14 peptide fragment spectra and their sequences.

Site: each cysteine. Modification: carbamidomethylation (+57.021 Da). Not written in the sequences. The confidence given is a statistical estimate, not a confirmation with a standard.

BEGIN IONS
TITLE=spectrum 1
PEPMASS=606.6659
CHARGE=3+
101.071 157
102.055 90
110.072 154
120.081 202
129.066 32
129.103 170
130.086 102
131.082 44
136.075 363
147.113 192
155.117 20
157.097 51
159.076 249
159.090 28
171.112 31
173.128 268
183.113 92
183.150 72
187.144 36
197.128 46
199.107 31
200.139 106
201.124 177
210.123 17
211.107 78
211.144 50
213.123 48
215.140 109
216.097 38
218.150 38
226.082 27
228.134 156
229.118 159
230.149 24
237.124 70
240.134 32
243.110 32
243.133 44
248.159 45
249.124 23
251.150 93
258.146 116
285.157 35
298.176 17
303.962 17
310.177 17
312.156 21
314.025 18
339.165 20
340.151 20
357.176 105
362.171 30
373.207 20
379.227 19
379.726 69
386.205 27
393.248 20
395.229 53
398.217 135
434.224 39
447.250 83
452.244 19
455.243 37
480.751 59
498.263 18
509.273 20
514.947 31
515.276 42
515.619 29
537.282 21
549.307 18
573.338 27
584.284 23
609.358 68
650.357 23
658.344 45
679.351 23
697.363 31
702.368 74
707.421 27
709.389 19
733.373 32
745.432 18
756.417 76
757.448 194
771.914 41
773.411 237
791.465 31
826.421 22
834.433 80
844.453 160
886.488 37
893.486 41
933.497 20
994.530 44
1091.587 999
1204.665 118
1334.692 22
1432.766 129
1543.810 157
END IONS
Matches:
- TGVQVEIPTHFTIFTK [99%]
Explained peaks: 101.07 [Q immonium]; 102.06 [E immonium]; 110.07 [H immonium]; 120.08 [F immonium]; 129.10 [y1-H2O]; 130.09 [y1-NH3]; 131.08 [a2]; 147.11 [y1]; 159.08 [b2]; 230.15 [a3]; 240.13 [b3-H2O]; 248.16 [y2]; 258.15 [b3]; 285.16 [internal GVQ]; 339.17 [internal QVE-H2O]; 357.18 [internal QVE]; 386.21 [b4]; 395.23 [y3]; 447.25 [y7++]; 509.27 [internal FTIF]; 537.28 [y9-H2O++]; 584.28 [internal PTHFT]; 609.36 [y5]; 658.34 [y11-H2O++]; 697.36 [internal PTHFTI]; 709.39 [b7-H2O]; 756.42 [y6]; 771.91 [y13-H2O++]; 893.49 [y7]; 994.53 [y8]; 1091.59 [y9]; 1204.67 [y10]; 1432.77 [y12]; 1543.81 [y13-NH3]

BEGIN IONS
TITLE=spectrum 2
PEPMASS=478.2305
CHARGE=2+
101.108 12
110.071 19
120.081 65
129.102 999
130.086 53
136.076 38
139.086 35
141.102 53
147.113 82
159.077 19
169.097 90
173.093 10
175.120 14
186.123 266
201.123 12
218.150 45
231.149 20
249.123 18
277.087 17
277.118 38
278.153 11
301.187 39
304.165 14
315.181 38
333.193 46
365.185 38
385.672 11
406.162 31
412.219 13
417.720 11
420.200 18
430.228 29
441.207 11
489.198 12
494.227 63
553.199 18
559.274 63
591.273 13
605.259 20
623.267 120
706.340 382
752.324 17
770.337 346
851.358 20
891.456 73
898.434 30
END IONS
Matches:
- GKFEEM[+15.9949]AK [99%]
Explained peaks: 101.11 [K immonium]; 120.08 [F immonium]; 129.10 [y1-H2O]; 130.09 [y1-NH3]; 147.11 [y1]; 169.10 [b2-NH3]; 186.12 [b2]; 201.12 [y2-NH3]; 218.15 [y2]; 249.12 [internal FE-CO]; 277.09 [internal EM[+15.9949]]; 277.12 [internal FE]; 301.19 [y3-CH4SO]; 315.18 [b3-H2O]; 333.19 [b3]; 365.19 [y3]; 385.67 [y6++]; 406.16 [internal FEE]; 430.23 [y4-CH4SO]; 441.21 [y7-NH3++]; 494.23 [y4]; 553.20 [internal FEEM[+15.9949]]; 559.27 [y5-CH4SO]; 591.27 [b5]; 605.26 [y5-H2O]; 623.27 [y5]; 706.34 [y6-CH4SO]; 752.32 [y6-H2O]; 770.34 [y6]; 898.43 [y7]

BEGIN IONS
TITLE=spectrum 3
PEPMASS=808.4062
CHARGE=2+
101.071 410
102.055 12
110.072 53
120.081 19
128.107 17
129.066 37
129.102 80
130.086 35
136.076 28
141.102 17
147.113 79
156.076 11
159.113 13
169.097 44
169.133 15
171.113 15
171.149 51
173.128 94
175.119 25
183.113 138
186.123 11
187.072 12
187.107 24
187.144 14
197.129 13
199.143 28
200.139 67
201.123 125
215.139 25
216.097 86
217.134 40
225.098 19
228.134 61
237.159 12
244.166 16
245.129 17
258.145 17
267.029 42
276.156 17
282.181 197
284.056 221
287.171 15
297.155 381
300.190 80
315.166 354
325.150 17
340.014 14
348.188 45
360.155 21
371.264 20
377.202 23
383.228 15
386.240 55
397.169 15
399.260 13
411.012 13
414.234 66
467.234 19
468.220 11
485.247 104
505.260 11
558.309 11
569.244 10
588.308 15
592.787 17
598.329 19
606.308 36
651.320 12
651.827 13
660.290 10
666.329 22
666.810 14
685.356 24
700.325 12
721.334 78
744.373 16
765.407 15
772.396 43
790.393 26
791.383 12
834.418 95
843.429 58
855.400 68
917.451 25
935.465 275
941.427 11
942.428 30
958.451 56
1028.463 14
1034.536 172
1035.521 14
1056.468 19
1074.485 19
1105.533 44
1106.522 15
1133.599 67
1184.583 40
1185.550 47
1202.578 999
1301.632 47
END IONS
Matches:
- VSQVPFDASSLHSNK [99%]
Explained peaks: 101.07 [Q immonium]; 110.07 [H immonium]; 120.08 [F immonium]; 129.10 [y1-H2O]; 130.09 [y1-NH3]; 147.11 [y1]; 159.11 [a2]; 169.10 [b2-H2O]; 169.13 [internal VP-CO]; 173.13 [internal SL-CO]; 183.11 [internal SL-H2O]; 187.07 [internal DA]; 187.11 [b2]; 197.13 [internal VP]; 200.14 [internal QV-CO]; 201.12 [internal SL]; 216.10 [internal SQ]; 217.13 [internal PF-CO]; 225.10 [internal HS]; 228.13 [internal QV]; 245.13 [internal PF]; 287.17 [a3]; 297.16 [b3-H2O]; 315.17 [b3]; 348.19 [y3]; 360.16 [internal PFD]; 386.24 [a4]; 414.23 [b4]; 467.23 [y4-H2O]; 468.22 [y4-NH3]; 485.25 [y4]; 592.79 [y11-H2O++]; 598.33 [y5]; 651.32 [y12++]; 651.83 [y12++ M+1]; 685.36 [y6]; 772.40 [y7]; 843.43 [y8]; 941.43 [y9-NH3]; 958.45 [y9]; 1105.53 [y10]; 1184.58 [y11-H2O]; 1185.55 [y11-NH3]; 1202.58 [y11]; 1301.63 [y12]

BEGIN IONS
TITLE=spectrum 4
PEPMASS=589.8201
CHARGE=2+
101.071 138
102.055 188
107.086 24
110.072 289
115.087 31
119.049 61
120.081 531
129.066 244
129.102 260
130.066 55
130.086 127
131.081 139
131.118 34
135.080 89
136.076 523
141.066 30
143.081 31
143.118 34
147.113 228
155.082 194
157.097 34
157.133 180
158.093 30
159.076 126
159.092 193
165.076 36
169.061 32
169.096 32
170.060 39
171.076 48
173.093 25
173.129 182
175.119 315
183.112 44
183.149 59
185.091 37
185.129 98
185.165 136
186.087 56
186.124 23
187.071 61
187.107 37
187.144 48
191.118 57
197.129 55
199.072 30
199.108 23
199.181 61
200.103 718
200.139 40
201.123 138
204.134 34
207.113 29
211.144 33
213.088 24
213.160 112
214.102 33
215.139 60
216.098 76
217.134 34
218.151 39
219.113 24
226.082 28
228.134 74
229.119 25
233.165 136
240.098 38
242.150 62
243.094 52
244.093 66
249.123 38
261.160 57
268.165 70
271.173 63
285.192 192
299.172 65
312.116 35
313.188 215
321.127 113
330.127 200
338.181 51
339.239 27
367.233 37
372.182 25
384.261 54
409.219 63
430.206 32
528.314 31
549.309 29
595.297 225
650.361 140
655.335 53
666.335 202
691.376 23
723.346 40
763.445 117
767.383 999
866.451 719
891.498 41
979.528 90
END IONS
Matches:
- GAALVTAWAYR [99%]
Explained peaks: 101.07 [a2]; 115.09 [internal AA-CO]; 129.07 [b2]; 136.08 [Y immonium]; 143.08 [internal AA]; 155.08 [internal TA-H2O]; 157.13 [internal AL-CO]; 158.09 [y1-NH3]; 159.09 [W immonium]; 173.09 [internal TA]; 173.13 [internal VT-CO]; 175.12 [y1]; 183.11 [internal VT-H2O]; 185.13 [internal AL]; 185.17 [internal LV-CO]; 200.10 [b3]; 201.12 [internal VT]; 213.16 [internal LV]; 285.19 [a4]; 313.19 [b4]; 338.18 [y2]; 409.22 [y3]; 430.21 [internal TAWA]; 595.30 [y4]; 666.34 [y5]; 767.38 [y6]; 866.45 [y7]; 979.53 [y8]

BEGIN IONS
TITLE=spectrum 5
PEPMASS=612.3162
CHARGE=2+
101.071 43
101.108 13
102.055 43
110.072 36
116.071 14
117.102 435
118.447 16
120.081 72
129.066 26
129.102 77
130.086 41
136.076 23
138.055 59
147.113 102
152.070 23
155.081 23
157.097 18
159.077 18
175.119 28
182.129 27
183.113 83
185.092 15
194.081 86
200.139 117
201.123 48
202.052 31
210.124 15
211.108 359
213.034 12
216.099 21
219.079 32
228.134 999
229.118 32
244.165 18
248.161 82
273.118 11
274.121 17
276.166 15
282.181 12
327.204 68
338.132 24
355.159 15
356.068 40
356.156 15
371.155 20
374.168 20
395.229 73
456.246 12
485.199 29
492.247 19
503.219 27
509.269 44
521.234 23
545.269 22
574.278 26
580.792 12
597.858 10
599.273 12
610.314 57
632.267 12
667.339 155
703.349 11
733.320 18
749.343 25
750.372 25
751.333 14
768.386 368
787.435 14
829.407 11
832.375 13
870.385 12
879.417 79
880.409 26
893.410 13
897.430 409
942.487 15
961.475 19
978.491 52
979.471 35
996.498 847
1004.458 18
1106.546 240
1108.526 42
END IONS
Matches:
- VQVETGTNFTK [99%]
Explained peaks: 101.07 [Q immonium]; 101.11 [K immonium]; 102.06 [E immonium]; 120.08 [F immonium]; 129.10 [y1-H2O]; 130.09 [y1-NH3]; 147.11 [y1]; 159.08 [internal TG]; 200.14 [a2]; 201.12 [internal VE-CO]; 210.12 [b2-H2O]; 211.11 [b2-NH3]; 216.10 [internal TN]; 228.13 [b2]; 229.12 [internal VE]; 248.16 [y2]; 273.12 [internal GTN]; 327.20 [b3]; 374.17 [internal TGTN]; 395.23 [y3]; 456.25 [b4]; 492.25 [y4-NH3]; 509.27 [y4]; 610.31 [y5]; 667.34 [y6]; 750.37 [y7-H2O]; 768.39 [y7]; 829.41 [b8]; 879.42 [y8-H2O]; 880.41 [y8-NH3]; 897.43 [y8]; 978.49 [y9-H2O]; 979.47 [y9-NH3]; 996.50 [y9]; 1106.55 [y10-H2O]

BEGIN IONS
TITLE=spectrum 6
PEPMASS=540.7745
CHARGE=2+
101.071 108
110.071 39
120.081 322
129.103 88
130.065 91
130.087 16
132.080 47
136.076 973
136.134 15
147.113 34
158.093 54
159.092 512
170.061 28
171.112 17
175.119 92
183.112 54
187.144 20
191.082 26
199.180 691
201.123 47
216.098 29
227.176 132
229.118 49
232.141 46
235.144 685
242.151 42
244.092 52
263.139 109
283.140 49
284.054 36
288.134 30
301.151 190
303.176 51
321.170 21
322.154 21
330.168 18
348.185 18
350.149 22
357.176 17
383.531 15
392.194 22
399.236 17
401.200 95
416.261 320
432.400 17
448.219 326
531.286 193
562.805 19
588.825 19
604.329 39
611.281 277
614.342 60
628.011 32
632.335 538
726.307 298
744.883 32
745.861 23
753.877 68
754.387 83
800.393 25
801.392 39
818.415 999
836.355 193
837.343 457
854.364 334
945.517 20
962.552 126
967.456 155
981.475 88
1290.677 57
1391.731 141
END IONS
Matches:
- VYWTDLAGR [90%]
Explained peaks: 136.08 [Y immonium]; 158.09 [y1-NH3]; 159.09 [W immonium]; 175.12 [y1]; 201.12 [internal DL-CO]; 229.12 [internal DL]; 232.14 [y2]; 235.14 [a2]; 242.15 [internal LAG]; 263.14 [b2]; 288.13 [internal WT]; 303.18 [y3]; 322.15 [internal YW-CO]; 330.17 [internal TDL]; 350.15 [internal YW]; 357.18 [internal DLAG]; 399.24 [y4-NH3]; 401.20 [y7-NH3++]; 416.26 [y4]; 531.29 [y5]; 632.34 [y6]; 801.39 [y7-NH3]; 818.42 [y7]; 981.48 [y8]

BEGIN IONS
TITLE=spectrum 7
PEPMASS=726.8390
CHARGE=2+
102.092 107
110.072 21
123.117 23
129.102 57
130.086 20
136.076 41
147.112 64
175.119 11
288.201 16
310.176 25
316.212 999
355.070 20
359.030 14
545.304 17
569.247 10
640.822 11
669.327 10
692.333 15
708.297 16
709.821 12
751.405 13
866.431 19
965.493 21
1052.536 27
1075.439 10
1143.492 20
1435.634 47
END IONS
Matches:
- GDNNSVDDRGLYK [99%]
Explained peaks: 129.10 [y1-H2O]; 130.09 [y1-NH3]; 136.08 [Y immonium]; 147.11 [y1]; 310.18 [y2]; 640.82 [y11++]; 751.41 [y6]; 866.43 [y7]; 965.49 [y8]; 1052.54 [y9]; 1143.49 [b11]

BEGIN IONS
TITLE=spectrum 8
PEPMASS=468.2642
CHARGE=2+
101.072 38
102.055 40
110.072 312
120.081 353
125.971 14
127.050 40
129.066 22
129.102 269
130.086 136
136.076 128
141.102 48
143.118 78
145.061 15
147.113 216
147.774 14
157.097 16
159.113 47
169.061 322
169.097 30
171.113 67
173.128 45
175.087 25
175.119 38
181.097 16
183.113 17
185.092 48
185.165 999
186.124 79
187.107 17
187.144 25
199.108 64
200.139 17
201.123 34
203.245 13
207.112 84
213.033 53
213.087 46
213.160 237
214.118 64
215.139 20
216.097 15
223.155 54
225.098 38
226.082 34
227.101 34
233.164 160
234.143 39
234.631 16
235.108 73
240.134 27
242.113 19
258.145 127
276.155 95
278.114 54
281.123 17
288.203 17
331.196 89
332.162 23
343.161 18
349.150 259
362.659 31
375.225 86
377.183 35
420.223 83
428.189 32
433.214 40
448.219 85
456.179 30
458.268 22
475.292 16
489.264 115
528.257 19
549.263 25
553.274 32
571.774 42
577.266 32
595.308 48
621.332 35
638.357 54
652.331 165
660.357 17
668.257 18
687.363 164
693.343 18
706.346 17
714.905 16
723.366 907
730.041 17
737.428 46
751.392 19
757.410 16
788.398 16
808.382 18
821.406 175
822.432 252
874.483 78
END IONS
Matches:
- IVAYNVEK [99%]
Explained peaks: 102.06 [E immonium]; 129.10 [y1-H2O]; 130.09 [y1-NH3]; 136.08 [Y immonium]; 143.12 [internal VA-CO]; 147.11 [y1]; 171.11 [internal VA]; 185.17 [a2]; 186.12 [internal NV-CO]; 207.11 [internal AY-CO]; 213.16 [b2]; 214.12 [internal NV]; 235.11 [internal AY]; 258.15 [y2-H2O]; 276.16 [y2]; 278.11 [internal YN]; 343.16 [internal NVE]; 349.15 [internal AYN]; 375.23 [y3]; 377.18 [internal YNV]; 448.22 [internal VAYN]; 489.26 [y4]; 652.33 [y5]; 706.35 [y6-NH3]; 723.37 [y6]; 822.43 [y7]

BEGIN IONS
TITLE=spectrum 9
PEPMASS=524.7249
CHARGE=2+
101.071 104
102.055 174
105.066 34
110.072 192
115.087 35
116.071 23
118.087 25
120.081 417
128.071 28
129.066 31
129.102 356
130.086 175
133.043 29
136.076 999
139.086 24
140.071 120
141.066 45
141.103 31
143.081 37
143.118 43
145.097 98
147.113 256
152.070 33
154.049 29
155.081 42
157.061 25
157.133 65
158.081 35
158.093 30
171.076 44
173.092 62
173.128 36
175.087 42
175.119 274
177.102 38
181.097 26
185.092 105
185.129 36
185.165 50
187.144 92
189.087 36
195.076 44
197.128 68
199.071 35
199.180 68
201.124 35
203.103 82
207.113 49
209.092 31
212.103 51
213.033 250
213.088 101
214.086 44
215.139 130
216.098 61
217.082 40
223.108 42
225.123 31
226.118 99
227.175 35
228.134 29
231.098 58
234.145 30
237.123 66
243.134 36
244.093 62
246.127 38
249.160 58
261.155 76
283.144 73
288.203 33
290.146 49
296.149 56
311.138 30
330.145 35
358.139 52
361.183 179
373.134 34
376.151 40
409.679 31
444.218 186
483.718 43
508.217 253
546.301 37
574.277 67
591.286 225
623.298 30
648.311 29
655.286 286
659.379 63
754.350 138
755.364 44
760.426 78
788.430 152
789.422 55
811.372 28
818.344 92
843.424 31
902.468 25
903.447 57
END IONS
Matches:
- ETYFM[+15.9949]ADR [99%]
Explained peaks: 102.06 [a1]; 120.08 [F immonium]; 136.08 [Y immonium]; 158.09 [y1-NH3]; 175.12 [y1]; 203.10 [a2]; 213.09 [b2-H2O]; 231.10 [b2]; 290.15 [y2]; 361.18 [y3]; 376.15 [b3-H2O]; 409.68 [y6++]; 444.22 [y4-CH4SO]; 508.22 [y4]; 591.29 [y5-CH4SO]; 655.29 [y5]; 754.35 [y6-CH4SO]; 818.34 [y6]

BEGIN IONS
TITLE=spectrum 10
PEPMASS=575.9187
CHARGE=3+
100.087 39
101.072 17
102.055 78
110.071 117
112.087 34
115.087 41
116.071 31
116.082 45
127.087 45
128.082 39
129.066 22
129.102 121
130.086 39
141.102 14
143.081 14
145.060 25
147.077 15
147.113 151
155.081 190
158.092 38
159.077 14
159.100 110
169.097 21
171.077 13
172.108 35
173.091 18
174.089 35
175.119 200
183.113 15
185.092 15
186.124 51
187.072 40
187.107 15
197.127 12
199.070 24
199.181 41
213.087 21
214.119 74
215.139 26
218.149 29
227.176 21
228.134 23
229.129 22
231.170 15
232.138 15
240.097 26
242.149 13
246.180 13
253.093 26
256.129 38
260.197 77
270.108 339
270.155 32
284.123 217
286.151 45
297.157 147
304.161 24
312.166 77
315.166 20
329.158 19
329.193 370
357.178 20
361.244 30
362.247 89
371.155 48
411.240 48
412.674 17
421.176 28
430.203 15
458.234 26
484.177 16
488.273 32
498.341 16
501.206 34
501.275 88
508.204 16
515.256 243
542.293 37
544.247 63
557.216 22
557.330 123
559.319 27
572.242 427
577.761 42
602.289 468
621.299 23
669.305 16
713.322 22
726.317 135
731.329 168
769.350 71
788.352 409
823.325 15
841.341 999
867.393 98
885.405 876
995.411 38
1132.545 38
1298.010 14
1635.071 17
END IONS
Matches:
- DGRDGAPGDPGESGEPGR [99%]
Explained peaks: 101.07 [internal GA-CO]; 102.06 [E immonium]; 112.09 [R-NH3 immonium]; 127.09 [internal PG-CO]; 129.07 [internal GA]; 141.10 [internal AP-CO]; 145.06 [a2]; 155.08 [internal PG]; 158.09 [y1-NH3]; 159.08 [internal GE-CO]; 169.10 [internal AP]; 175.12 [y1]; 185.09 [internal DP-CO]; 187.07 [internal GE]; 213.09 [internal DP]; 232.14 [y2]; 270.11 [internal PGD]; 284.12 [internal PGE]; 312.17 [y3-NH3]; 329.16 [b3]; 329.19 [y3]; 371.16 [internal PGES]; 421.18 [b9++]; 458.23 [y4]; 484.18 [b5-NH3]; 501.21 [b5]; 515.26 [y5]; 544.25 [a6]; 557.22 [internal PGESGE]; 572.24 [b6]; 577.76 [y12++]; 602.29 [y6]; 713.32 [y7-H2O]; 726.32 [b8]; 731.33 [y7]; 788.35 [y8]; 823.33 [b9-H2O]; 841.34 [b9]; 867.39 [y9-H2O]; 885.41 [y9]; 995.41 [b11]

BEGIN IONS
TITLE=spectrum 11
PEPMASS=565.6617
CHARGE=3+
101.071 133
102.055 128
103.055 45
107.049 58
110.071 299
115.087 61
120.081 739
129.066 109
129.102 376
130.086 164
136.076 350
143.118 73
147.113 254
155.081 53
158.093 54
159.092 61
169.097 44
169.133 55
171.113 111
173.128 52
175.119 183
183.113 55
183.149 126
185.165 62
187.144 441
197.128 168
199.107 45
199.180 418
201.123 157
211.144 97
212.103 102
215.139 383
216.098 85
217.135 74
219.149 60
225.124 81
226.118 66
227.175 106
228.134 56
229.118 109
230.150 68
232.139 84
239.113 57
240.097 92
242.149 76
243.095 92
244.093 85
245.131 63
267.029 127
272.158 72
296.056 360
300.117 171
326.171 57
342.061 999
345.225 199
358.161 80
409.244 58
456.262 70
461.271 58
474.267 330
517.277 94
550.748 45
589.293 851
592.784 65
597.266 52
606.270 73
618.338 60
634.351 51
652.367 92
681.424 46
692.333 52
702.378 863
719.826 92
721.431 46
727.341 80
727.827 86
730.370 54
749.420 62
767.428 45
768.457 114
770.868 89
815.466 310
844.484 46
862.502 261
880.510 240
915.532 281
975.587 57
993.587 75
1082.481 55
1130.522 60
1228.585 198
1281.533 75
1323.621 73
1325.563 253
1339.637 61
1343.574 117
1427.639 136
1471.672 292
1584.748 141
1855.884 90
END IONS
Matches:
- EITKPTPLILDELGR [99%]
Explained peaks: 102.06 [a1]; 158.09 [y1-NH3]; 175.12 [y1]; 215.14 [a2]; 225.12 [b2-H2O]; 232.14 [y2]; 326.17 [b3-H2O]; 345.23 [y3]; 358.16 [internal LDE]; 409.24 [internal PTPL]; 456.26 [y4-H2O]; 474.27 [y4]; 589.29 [y5]; 652.37 [b6-H2O]; 702.38 [y6]; 749.42 [b7-H2O]; 767.43 [b7]; 815.47 [y7]; 862.50 [b8-H2O]; 880.51 [b8]; 975.59 [b9-H2O]; 993.59 [b9]

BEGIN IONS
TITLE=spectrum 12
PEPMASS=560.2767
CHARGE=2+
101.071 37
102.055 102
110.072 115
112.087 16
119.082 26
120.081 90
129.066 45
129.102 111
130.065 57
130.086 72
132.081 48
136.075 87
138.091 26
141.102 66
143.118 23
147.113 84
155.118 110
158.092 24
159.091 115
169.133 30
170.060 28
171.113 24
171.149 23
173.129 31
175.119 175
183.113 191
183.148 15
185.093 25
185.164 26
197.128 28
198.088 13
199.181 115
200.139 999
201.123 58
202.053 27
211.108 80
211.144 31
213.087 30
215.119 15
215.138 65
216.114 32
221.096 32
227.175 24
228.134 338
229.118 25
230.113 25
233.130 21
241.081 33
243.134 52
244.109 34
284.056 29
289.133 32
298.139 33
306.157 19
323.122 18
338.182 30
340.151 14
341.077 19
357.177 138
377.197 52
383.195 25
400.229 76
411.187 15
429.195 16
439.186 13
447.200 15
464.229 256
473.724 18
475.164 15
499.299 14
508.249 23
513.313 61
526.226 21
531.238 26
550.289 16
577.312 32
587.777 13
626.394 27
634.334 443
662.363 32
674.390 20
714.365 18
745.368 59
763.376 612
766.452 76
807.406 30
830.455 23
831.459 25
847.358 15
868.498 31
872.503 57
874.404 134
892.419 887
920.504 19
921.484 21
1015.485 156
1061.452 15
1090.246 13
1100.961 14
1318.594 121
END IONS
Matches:
- NLEEGISAMR [99%]
Explained peaks: 102.06 [E immonium]; 112.09 [R-NH3 immonium]; 143.12 [internal GI-CO]; 158.09 [y1-NH3]; 171.11 [internal GI]; 173.13 [internal IS-CO]; 175.12 [y1]; 183.11 [internal IS-H2O]; 200.14 [a2]; 201.12 [internal IS]; 211.11 [b2-NH3]; 215.14 [internal LE-CO]; 228.13 [b2]; 243.13 [internal LE]; 289.13 [y2-NH3]; 306.16 [y2]; 340.15 [b3-NH3]; 357.18 [b3]; 377.20 [y3]; 429.20 [internal LEEG]; 447.20 [y4-NH3]; 464.23 [y4]; 577.31 [y5]; 634.33 [y6]; 745.37 [y7-H2O]; 763.38 [y7]; 874.40 [y8-H2O]; 892.42 [y8]

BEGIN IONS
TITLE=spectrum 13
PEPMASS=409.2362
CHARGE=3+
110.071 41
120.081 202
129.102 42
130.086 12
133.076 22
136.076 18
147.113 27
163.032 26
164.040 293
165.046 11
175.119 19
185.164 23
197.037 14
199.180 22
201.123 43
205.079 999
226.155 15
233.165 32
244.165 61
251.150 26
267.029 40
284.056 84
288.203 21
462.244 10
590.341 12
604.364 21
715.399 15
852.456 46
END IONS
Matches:
- FLLHQETLPK [90%]
Explained peaks: 110.07 [H immonium]; 120.08 [F immonium]; 129.10 [y1-H2O]; 130.09 [y1-NH3]; 147.11 [y1]; 226.16 [y2-H2O]; 233.17 [a2]; 244.17 [y2]; 715.40 [y6]; 852.46 [y7]

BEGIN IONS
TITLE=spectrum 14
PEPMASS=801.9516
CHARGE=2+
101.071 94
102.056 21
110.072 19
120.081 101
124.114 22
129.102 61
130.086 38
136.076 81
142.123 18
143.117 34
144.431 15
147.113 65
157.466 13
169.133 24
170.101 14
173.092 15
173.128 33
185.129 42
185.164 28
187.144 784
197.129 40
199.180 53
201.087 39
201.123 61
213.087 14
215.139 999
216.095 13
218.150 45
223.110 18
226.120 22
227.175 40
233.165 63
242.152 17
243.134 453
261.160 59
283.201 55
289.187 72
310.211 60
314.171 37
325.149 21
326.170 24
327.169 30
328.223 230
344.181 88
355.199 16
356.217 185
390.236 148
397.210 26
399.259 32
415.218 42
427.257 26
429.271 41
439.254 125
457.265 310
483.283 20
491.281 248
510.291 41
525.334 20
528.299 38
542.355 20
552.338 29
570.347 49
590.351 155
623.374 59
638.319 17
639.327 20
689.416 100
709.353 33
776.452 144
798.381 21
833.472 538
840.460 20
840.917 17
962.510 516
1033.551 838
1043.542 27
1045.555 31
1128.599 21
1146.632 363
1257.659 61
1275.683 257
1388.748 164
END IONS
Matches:
- TLLELAEGSVVTTAAK [99%]
Explained peaks: 102.06 [E immonium]; 129.10 [y1-H2O]; 130.09 [y1-NH3]; 147.11 [y1]; 173.09 [internal TA]; 185.13 [internal LA]; 187.14 [a2]; 197.13 [b2-H2O]; 199.18 [internal LL-CO]; 201.09 [internal AE]; 201.12 [y2-NH3]; 215.14 [b2]; 218.15 [y2]; 227.18 [internal LL]; 243.13 [internal LE]; 289.19 [y3]; 310.21 [b3-H2O]; 314.17 [internal ELA]; 328.22 [b3]; 356.22 [internal LLE]; 390.24 [y4]; 427.26 [internal LELA]; 429.27 [a4]; 439.25 [b4-H2O]; 457.27 [b4]; 491.28 [y5]; 542.36 [a5]; 552.34 [b5-H2O]; 570.35 [b5]; 590.35 [y6]; 623.37 [b6-H2O]; 689.42 [y7]; 776.45 [y8]; 833.47 [y9]; 962.51 [y10]; 1033.55 [y11]; 1146.63 [y12]; 1257.66 [y13-H2O]; 1275.68 [y13]

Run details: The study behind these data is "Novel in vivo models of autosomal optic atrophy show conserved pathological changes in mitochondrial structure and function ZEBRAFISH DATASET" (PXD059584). The analysed material came from Danio rerio. The enzyme used for digestion was trypsin. Source instrument: Q Exactive. Fragment peaks have been charge-reduced to 1+ wherever their charge could be determined.